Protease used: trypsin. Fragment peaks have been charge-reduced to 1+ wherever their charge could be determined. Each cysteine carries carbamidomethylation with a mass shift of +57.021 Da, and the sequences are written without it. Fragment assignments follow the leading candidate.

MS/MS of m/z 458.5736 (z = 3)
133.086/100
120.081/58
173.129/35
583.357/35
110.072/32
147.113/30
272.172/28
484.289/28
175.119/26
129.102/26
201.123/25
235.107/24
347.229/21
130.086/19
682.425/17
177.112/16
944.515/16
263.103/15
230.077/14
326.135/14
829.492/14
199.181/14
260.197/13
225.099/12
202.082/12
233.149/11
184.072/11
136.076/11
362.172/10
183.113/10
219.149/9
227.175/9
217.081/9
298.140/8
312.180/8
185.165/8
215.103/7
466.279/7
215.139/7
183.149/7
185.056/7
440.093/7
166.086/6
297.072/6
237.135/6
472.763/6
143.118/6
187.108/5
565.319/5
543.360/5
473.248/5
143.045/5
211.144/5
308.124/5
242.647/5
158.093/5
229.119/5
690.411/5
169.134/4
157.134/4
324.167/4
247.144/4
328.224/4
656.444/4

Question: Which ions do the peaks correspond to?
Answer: 147.113 y1, 260.197 y2, 347.229 y3, 484.289 y4, 242.647 y4²⁺, 583.357 y5, 682.425 y6, 829.492 y7, 944.515 y8, 472.763 y8²⁺, 230.077 b2, 129.102 y1-H2O, 130.086 y1-NH3, 466.279 y4-H2O, 202.082 a2, 324.167 int(VHS), 362.172 int(VDF), 110.072 imm. H, 120.081 imm. F

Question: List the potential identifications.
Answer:
* NDTVDFVVHSLK, near certain

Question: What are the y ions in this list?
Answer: y1, y2, y3, y4, y5, y6, y7 and y8.